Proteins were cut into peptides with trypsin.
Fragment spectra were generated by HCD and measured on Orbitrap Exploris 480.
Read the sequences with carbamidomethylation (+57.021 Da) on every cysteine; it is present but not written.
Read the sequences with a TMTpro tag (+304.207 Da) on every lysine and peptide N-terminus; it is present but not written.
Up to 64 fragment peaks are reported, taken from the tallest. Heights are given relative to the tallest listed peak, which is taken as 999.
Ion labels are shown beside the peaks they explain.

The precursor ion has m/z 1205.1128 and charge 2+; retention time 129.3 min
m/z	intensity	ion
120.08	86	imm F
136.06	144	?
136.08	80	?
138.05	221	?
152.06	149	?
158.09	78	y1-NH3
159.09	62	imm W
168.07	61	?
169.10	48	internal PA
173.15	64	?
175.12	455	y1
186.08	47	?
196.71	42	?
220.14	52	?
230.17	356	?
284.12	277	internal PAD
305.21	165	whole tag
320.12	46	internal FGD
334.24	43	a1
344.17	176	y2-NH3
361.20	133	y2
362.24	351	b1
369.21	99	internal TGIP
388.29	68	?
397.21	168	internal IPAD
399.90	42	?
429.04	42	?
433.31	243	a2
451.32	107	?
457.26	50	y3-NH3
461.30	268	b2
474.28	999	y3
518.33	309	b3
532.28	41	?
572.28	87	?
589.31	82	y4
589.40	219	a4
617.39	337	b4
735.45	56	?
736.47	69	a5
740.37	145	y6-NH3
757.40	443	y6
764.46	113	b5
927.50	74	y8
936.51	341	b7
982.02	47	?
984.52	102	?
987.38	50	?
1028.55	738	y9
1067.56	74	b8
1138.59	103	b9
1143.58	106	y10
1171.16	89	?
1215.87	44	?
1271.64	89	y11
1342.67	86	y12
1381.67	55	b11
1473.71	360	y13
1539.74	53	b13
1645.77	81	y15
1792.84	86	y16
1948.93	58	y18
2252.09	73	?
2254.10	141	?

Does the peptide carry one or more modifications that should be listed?
None.

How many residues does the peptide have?
It contains 20 residues.

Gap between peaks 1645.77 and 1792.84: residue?
Measured gap 147.07 versus residue mass 147.07: a match to phenylalanine (F).

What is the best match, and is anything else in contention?
GVGVFGDMAQDTGIPADIWR
Probability: 99%

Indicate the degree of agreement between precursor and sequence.
By calculation the m/z is 1205.1132, which means an error of -0.4 ppm.

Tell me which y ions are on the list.
y1, y2, y3, y4, y6, y8, y9, y10, y11, y12, y13, y15, y16 and y18.